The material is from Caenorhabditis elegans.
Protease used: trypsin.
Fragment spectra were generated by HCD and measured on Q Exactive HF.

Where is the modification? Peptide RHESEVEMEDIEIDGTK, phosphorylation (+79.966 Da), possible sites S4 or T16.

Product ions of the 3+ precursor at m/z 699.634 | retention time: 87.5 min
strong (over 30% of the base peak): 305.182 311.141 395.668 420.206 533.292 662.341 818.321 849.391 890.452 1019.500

The modification is assigned to S4: RHES[Phospho]EVEMEDIEIDGTK. When tested against y3 at 305.182, y6 at 662.341 and y9 at 1019.500, the placement at S4 holds and the placement at T16 does not.

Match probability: 99%
Annotated peaks:
| m/z | ion |
|---|---|
| 305.182 | y3 |
| 311.141 | b5-H3PO4²⁺ |
| 420.206 | y4 |
| 533.292 | y5 |
| 662.341 | y6 |
| 818.321 | b6 |
| 849.391 | b7-H3PO4 |
| 890.452 | y8 |
| 1019.500 | y9 |